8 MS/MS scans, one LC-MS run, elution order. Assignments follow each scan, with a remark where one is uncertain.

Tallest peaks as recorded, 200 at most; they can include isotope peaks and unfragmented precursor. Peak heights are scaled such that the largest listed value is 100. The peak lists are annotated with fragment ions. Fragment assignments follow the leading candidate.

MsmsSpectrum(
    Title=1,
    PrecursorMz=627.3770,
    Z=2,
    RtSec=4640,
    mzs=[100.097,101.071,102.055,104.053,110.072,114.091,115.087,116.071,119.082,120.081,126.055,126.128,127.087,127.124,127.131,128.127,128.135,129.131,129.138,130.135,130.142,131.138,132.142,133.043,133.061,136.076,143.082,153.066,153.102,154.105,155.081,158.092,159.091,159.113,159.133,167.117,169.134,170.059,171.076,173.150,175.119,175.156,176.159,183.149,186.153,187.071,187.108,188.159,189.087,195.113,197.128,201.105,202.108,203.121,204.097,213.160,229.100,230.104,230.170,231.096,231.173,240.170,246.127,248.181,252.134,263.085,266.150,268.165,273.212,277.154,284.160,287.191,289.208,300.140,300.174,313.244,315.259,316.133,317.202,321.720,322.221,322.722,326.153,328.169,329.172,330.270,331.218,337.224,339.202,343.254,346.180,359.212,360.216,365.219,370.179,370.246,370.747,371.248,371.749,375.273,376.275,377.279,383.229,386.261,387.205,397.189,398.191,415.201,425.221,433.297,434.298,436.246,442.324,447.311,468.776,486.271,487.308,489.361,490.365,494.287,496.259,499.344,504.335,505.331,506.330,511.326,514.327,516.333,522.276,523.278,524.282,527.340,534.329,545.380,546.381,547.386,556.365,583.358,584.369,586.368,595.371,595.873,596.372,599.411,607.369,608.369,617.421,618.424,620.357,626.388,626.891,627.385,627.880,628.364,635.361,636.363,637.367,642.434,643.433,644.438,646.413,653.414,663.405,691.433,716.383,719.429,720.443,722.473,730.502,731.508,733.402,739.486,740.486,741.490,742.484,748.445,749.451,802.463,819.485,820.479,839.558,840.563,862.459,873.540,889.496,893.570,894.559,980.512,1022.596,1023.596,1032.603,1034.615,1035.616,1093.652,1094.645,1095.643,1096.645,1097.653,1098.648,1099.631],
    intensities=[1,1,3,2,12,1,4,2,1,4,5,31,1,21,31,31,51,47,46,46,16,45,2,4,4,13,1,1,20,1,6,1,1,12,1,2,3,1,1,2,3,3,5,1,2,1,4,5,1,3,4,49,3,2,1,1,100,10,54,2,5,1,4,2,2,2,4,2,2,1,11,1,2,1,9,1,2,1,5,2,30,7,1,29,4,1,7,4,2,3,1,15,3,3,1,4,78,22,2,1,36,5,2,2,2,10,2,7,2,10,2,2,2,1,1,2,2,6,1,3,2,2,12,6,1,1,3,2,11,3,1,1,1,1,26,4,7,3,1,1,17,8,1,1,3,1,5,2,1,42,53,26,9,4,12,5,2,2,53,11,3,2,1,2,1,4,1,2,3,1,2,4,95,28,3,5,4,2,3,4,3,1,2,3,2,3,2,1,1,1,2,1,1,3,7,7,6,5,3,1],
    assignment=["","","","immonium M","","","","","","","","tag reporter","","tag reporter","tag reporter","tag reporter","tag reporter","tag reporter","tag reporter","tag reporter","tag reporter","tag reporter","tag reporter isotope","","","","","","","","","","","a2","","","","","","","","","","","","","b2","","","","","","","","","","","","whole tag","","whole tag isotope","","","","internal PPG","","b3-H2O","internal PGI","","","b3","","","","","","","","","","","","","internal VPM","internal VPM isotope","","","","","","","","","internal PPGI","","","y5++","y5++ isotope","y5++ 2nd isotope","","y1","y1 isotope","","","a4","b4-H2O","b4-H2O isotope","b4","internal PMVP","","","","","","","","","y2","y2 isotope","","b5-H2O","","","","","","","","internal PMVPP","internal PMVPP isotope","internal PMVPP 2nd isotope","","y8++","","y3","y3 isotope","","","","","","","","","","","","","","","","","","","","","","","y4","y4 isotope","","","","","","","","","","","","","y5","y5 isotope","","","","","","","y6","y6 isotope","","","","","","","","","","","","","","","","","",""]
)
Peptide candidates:
* SVPMVPPGIK[TMT6plex] (prob. 99%)

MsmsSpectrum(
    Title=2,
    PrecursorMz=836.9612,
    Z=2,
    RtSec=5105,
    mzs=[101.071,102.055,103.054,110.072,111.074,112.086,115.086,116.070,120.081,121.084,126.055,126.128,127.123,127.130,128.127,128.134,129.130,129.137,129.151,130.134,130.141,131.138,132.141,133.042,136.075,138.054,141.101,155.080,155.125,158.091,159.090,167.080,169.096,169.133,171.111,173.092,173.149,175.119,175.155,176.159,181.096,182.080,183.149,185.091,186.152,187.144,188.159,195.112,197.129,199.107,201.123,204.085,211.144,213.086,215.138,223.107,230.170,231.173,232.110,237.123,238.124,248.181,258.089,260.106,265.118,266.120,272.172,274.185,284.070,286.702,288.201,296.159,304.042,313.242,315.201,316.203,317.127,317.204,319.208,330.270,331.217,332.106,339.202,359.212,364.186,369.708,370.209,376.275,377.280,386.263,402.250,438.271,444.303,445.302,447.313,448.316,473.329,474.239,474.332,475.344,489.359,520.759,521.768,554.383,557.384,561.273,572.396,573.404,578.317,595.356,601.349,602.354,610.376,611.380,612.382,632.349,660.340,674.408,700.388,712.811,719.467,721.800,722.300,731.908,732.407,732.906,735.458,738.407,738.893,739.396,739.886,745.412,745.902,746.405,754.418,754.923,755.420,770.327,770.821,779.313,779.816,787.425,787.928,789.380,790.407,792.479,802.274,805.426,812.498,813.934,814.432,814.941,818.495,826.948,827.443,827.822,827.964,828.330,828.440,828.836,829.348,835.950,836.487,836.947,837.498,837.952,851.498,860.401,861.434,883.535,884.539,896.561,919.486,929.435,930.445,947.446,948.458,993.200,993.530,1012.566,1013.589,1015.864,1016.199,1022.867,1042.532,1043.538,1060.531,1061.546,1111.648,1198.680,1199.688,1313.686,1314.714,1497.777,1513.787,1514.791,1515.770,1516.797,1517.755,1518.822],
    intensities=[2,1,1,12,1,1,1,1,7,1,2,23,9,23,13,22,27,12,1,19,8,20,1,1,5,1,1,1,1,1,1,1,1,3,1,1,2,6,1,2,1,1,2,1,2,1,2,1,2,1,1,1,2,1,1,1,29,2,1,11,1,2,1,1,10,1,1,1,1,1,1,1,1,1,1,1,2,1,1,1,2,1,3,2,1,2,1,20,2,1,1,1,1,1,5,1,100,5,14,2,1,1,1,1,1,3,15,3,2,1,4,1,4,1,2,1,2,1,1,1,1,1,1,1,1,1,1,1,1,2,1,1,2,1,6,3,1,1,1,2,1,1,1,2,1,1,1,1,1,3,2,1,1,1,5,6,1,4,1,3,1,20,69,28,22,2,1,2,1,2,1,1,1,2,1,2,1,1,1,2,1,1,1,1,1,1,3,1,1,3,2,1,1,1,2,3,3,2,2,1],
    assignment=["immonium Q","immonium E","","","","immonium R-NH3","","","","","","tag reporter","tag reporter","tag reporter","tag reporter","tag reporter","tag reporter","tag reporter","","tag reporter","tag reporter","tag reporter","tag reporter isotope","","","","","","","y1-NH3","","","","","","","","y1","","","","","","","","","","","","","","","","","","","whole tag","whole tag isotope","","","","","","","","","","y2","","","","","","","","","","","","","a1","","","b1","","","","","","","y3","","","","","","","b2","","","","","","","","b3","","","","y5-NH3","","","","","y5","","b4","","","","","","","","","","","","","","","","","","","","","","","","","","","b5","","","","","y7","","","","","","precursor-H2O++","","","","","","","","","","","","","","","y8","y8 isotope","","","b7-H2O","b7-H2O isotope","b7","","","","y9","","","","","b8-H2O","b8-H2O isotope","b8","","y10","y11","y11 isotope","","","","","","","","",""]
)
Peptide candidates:
* [TMT6plex]-EDSVEASLPLQVR as its M+1 isotope (prob. 90%)

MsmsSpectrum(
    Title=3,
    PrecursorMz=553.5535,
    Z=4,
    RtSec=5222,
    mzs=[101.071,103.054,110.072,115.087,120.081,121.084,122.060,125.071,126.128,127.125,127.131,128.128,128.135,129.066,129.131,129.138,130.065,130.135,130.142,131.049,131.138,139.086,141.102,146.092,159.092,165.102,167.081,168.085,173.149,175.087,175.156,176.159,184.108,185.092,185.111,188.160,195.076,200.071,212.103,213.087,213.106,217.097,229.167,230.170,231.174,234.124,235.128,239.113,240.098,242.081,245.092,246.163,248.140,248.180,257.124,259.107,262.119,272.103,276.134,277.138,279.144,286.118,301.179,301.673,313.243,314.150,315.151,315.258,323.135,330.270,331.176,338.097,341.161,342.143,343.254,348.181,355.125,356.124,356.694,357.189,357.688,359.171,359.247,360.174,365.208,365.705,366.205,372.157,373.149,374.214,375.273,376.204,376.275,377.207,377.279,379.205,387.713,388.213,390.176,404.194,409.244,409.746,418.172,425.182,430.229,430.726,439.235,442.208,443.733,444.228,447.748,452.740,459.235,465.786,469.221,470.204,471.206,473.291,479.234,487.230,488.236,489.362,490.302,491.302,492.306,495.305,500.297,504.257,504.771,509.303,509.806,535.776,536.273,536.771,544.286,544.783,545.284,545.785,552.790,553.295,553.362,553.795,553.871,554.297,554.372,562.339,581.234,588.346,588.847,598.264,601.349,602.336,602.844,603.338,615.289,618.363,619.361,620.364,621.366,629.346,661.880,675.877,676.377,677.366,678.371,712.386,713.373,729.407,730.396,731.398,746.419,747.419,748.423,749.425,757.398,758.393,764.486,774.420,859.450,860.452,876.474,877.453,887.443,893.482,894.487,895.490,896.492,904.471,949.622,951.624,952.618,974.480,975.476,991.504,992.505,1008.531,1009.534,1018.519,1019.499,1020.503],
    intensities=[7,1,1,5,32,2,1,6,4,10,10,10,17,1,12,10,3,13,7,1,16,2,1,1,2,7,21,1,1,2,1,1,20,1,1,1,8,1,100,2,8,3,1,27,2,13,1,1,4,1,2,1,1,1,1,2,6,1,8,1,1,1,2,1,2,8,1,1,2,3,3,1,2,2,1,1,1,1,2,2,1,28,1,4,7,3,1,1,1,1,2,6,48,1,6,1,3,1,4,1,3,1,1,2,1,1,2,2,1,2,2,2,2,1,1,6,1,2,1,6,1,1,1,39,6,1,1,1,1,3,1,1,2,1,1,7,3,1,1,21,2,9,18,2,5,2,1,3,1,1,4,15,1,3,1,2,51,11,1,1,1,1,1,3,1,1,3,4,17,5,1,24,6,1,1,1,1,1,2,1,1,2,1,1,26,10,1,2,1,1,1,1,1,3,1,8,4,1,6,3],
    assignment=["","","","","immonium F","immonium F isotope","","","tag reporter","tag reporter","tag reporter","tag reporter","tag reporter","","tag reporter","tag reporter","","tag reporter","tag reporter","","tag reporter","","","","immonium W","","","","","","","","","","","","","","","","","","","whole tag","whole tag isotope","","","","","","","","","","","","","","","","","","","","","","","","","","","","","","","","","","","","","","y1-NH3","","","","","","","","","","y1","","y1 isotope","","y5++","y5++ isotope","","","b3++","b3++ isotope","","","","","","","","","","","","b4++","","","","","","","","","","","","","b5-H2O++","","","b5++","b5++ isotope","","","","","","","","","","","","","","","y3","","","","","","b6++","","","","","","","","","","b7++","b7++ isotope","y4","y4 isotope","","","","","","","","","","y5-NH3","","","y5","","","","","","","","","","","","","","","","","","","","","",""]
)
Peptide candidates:
* [TMT6plex]-DK[TMT6plex]DISWFSPN[Deamidated]GEK[TMT6plex] (prob. 70%)

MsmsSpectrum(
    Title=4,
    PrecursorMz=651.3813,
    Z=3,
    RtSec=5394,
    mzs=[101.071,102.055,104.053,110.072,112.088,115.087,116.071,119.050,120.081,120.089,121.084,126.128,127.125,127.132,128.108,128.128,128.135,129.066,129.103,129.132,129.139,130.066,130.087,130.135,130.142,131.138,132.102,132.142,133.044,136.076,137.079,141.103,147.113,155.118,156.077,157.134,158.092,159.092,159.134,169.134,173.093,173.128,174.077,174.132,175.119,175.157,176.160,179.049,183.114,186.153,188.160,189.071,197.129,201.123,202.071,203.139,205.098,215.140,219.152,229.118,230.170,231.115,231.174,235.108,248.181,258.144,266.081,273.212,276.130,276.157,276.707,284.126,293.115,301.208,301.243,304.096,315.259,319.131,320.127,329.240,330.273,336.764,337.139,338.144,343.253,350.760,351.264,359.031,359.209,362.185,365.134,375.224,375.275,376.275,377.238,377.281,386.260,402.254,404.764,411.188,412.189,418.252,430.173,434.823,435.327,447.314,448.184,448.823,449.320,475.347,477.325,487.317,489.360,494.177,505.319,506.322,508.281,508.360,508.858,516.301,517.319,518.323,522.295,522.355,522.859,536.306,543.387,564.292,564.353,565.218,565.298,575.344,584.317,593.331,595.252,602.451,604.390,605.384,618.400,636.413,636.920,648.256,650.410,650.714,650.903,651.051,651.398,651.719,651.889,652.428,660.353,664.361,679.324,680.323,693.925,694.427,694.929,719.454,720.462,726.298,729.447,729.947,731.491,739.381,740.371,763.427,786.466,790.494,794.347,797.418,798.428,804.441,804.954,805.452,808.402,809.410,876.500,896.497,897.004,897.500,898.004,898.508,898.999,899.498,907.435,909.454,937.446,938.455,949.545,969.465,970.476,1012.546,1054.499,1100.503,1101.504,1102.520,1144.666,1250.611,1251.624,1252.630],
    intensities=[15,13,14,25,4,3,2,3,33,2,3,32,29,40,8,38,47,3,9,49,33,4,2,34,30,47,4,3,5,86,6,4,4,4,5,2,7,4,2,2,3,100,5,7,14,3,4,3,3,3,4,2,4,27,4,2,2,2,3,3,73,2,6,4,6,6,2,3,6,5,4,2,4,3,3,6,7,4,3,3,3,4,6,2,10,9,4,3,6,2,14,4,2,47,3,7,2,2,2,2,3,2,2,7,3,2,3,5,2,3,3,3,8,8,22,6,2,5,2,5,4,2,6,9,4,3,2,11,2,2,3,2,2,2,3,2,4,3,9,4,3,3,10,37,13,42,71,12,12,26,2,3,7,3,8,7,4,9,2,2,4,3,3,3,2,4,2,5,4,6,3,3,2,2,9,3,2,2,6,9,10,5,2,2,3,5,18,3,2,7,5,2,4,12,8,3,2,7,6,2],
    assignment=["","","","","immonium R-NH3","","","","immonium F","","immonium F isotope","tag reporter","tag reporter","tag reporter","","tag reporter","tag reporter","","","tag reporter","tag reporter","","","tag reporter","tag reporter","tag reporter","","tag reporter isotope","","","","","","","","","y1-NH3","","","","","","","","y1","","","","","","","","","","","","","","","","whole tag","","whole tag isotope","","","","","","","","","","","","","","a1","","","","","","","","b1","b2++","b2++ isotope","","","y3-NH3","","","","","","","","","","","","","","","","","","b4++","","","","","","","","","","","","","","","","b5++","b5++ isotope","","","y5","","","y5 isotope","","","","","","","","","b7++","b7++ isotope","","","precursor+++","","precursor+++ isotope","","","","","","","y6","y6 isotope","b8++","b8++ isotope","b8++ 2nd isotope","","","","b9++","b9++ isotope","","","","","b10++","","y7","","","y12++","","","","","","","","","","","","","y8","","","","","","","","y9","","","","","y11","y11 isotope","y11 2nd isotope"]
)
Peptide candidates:
* [TMT6plex]-IK[TMT6plex]PVFIDDANFGR as its M+2 isotope (prob. 95%)

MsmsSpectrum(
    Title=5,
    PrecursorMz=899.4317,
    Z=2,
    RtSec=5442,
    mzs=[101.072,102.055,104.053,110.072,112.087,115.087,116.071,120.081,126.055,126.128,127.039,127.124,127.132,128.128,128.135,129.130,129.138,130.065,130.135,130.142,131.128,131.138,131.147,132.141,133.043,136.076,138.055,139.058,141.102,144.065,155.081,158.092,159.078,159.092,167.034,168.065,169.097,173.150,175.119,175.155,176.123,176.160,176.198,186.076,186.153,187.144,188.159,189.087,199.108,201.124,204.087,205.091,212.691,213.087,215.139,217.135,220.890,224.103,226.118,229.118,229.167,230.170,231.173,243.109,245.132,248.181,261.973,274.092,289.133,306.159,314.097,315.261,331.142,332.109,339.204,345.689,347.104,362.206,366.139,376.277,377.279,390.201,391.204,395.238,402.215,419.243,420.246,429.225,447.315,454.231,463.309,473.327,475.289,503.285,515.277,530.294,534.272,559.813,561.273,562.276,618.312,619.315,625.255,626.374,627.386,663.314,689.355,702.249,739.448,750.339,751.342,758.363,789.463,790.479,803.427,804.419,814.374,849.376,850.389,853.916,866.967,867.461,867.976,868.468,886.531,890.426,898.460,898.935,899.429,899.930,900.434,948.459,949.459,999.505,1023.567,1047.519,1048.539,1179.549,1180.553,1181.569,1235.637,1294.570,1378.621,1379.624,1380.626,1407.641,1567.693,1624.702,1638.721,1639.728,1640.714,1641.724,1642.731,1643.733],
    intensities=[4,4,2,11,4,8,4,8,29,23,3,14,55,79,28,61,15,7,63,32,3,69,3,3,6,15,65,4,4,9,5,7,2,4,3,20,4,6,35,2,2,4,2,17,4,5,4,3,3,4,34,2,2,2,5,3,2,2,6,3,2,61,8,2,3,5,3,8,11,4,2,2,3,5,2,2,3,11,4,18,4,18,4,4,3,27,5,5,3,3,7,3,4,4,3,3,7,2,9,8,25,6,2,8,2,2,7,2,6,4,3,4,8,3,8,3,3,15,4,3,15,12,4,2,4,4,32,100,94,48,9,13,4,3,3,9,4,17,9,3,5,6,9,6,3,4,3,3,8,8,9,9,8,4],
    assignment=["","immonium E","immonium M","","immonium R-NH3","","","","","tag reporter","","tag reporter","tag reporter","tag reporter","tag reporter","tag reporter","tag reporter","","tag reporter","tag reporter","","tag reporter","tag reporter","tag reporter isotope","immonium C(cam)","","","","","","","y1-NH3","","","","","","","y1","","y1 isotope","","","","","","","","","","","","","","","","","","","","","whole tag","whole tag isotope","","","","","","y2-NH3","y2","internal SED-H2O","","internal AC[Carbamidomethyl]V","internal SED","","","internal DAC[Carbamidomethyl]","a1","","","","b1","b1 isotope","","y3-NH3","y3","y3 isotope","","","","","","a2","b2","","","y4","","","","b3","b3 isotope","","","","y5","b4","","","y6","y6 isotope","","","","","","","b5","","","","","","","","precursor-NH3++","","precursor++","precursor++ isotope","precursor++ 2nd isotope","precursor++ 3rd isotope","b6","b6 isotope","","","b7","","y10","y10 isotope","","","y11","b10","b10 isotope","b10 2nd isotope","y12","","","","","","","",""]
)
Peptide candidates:
* [TMT6plex]-C[Carbamidomethyl]LDAC[Carbamidomethyl]VVSEDIMR as its M+1 isotope (prob. 99%)

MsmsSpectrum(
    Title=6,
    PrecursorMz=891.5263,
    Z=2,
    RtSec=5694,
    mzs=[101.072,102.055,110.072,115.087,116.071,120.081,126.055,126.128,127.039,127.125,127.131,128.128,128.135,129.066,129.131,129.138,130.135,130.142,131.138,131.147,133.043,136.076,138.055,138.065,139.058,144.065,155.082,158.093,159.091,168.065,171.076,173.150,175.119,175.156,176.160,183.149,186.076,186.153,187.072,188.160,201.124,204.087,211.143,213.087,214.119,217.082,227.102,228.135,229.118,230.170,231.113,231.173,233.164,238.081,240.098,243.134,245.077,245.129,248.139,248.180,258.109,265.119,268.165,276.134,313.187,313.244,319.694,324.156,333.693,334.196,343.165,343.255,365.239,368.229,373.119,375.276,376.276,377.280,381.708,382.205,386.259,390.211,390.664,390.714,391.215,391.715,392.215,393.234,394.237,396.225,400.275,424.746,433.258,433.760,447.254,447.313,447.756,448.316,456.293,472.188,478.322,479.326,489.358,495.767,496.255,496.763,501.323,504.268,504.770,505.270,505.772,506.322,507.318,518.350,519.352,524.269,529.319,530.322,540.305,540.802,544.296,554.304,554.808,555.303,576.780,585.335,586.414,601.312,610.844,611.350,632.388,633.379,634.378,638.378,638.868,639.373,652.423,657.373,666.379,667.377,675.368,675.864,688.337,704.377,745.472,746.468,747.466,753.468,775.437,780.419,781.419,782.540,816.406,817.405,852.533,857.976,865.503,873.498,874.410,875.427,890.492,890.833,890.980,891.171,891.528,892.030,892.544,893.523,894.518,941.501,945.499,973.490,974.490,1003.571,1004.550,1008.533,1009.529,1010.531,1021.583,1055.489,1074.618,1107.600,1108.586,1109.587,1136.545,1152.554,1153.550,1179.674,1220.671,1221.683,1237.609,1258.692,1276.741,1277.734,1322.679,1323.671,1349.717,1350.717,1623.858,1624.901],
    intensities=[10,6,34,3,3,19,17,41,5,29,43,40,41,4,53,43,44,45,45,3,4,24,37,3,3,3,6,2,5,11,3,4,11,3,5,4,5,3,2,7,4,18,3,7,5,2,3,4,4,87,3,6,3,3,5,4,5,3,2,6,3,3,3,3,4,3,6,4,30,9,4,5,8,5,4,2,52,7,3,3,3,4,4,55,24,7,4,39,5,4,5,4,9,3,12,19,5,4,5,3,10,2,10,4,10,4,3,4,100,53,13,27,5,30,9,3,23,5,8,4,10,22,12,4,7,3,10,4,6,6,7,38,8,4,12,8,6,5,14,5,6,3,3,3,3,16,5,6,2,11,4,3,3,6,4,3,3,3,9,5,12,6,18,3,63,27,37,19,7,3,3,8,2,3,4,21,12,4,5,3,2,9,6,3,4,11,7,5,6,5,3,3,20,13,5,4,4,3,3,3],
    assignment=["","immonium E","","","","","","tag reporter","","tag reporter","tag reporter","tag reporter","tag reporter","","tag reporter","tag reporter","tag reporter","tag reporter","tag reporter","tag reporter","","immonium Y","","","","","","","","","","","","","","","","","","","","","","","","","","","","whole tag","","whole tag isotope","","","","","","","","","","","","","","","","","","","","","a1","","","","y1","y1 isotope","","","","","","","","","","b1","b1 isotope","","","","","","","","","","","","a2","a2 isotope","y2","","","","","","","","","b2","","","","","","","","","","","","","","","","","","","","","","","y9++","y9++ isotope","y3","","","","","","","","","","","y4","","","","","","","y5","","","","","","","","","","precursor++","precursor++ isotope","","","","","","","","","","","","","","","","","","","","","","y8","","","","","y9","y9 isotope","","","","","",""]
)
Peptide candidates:
* [TMT6plex]-YLPPETVTYLK[TMT6plex] (prob. 99%)

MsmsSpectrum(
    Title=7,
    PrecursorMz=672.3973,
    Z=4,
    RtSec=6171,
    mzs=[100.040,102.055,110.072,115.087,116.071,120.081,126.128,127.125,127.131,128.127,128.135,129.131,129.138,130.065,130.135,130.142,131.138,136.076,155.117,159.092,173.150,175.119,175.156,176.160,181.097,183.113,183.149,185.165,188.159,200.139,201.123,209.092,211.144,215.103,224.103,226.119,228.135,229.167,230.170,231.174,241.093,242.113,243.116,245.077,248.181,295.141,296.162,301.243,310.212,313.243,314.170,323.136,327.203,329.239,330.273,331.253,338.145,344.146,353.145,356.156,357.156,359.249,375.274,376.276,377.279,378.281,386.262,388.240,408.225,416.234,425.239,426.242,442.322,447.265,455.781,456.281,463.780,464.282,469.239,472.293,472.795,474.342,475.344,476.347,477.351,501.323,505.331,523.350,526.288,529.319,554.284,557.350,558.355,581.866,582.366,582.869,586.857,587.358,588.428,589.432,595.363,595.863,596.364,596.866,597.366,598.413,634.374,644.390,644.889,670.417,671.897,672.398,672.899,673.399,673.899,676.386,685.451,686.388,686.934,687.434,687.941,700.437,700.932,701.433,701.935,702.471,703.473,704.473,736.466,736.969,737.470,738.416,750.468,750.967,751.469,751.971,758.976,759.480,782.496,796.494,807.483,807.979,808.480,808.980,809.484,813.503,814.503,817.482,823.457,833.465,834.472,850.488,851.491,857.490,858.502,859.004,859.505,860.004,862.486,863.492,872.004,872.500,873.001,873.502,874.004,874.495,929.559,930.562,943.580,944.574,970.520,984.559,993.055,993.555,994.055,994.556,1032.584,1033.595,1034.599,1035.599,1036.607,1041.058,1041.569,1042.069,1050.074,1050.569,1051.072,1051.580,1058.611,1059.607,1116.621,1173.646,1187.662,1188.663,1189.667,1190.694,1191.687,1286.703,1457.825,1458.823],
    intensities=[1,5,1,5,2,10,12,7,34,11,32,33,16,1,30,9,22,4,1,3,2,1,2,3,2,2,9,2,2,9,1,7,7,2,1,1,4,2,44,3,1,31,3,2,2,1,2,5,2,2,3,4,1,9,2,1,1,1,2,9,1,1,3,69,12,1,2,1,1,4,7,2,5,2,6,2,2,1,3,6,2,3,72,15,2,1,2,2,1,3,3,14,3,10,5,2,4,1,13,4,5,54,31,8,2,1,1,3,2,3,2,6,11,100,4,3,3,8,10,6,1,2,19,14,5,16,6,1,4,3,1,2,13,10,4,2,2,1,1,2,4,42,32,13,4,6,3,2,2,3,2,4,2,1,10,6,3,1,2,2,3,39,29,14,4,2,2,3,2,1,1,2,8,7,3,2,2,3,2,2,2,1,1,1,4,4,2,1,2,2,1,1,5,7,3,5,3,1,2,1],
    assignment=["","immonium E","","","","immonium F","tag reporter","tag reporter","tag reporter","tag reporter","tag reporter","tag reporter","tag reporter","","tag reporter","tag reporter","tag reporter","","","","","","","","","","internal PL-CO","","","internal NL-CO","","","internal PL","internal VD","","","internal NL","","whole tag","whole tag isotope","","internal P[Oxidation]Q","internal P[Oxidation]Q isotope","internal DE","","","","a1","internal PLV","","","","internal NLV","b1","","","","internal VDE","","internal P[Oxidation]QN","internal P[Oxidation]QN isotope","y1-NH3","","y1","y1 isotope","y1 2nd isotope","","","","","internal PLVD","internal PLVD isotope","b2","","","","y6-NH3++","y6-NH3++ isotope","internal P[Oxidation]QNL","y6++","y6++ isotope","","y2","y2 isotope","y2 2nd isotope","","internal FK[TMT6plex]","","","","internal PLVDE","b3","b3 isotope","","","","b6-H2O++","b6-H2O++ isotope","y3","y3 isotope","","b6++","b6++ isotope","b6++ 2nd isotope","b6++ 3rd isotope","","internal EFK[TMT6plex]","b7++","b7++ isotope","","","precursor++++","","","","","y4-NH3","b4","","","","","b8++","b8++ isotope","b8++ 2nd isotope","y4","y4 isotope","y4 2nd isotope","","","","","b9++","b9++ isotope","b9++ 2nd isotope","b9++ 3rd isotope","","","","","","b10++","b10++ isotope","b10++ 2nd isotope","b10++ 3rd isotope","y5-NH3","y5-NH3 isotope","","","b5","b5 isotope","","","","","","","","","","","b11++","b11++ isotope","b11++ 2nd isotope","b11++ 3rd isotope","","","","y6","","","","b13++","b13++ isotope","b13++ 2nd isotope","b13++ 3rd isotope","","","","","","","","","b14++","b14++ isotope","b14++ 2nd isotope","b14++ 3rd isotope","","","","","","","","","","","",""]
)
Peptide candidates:
* [TMT6plex]-VLDEFK[TMT6plex]PLVDEP[Oxidation]QNLVK[TMT6plex] (prob. 75%)

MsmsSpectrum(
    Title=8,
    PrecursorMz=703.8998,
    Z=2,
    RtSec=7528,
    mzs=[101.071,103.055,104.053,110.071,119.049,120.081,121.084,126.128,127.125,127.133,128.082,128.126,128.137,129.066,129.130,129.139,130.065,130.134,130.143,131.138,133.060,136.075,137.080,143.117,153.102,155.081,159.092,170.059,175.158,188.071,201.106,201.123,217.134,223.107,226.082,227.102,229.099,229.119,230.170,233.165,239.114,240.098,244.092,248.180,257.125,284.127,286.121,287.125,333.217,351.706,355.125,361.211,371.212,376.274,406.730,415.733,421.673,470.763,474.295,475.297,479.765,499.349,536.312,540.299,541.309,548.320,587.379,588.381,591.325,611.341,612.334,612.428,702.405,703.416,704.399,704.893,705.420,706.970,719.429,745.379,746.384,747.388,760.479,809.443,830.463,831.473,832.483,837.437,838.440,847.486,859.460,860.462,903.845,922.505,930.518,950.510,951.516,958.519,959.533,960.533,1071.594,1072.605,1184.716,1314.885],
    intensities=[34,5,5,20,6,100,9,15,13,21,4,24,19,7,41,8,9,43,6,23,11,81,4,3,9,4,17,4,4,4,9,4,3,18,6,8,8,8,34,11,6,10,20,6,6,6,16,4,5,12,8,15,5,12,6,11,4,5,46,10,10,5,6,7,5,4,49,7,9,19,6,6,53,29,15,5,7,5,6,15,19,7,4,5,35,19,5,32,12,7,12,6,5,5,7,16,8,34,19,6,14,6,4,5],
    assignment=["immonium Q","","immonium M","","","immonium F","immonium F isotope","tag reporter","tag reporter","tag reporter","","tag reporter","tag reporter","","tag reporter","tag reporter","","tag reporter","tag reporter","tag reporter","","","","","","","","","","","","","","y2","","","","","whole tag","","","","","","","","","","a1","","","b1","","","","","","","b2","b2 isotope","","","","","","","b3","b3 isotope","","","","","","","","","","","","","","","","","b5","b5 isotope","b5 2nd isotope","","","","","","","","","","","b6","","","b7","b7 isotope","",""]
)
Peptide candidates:
* [TMT6plex]-MLLDQQLLFG (prob. 99%)

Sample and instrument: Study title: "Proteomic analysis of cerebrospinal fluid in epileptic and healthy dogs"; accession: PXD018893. Sample organism: Canis lupus familiaris. Sample conditions: material: cerebrospinal fluid. Digestion protease: trypsin. Note that the instrument was Q Exactive Plus.